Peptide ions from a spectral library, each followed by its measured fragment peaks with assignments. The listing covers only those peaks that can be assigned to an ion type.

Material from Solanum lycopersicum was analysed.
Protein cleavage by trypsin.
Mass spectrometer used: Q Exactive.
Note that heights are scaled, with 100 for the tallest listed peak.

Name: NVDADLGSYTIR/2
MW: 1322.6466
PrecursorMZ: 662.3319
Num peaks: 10
136.076 34 imm Y
175.119 19 y1
186.124 100 a2
214.118 19 b2
639.345 12 y5
696.370 41 y6
809.449 37 y7
924.488 15 y8
995.516 34 y9
1110.547 78 y10
Confidence in the match: 0.99

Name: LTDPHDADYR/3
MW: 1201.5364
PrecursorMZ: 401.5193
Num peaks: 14
110.072 31 imm H
136.076 28 imm Y
158.092 8 y1-17
175.119 56 y1
187.145 7 a2
197.129 6 b2-18
338.183 100 y2
388.670 28 y6^2
437.197 23 y7^2
439.159 17 internal HDAD
524.249 8 y4
536.213 19 internal PHDAD
639.275 42 y5
776.335 19 y6
Confidence in the match: 0.99

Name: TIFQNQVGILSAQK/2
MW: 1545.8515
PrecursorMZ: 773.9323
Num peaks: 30
120.081 62 imm F
129.103 14 y1-18
130.086 9 y1-17
147.113 18 y1
159.077 5 internal SA
173.128 4 internal LS-28
187.144 100 a2
197.129 4 b2-18
201.124 10 internal LS
215.139 40 b2
243.109 12 internal QN
257.162 8 y2-18
258.144 16 y2-17
275.172 12 y2
276.134 33 internal FQ
346.209 14 y3
362.207 4 b3
390.179 5 internal FQN
433.242 37 y4
518.239 5 internal FQNQ
546.325 36 y5
659.410 9 y6
716.431 71 y7
815.501 34 y8
926.531 10 y9-17
943.553 12 y9
1057.603 39 y10
1168.640 12 y11-17
1185.661 11 y11
1332.732 17 y12
Confidence in the match: 0.99

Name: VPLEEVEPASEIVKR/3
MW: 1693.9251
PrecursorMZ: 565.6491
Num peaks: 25
169.134 15 a2
175.119 35 y1
197.129 17 b2
340.151 11 internal EEV-18
340.187 12 internal PLE
358.162 10 internal EEV
366.224 10 y6^2
372.177 10 internal LEE
402.282 22 y3
450.270 37 y8^2
469.230 21 internal PLEE
505.786 11 y9-18^2
515.367 28 y4
532.625 12 y14^3
568.299 30 b5
644.409 17 y5
667.373 19 b6
693.370 11 y12^2
697.340 30 internal PLEEVE
731.439 68 y6
796.411 29 b7
802.480 22 y7
899.531 100 y8
1028.578 22 y9
1127.649 8 y10
Confidence in the match: 0.99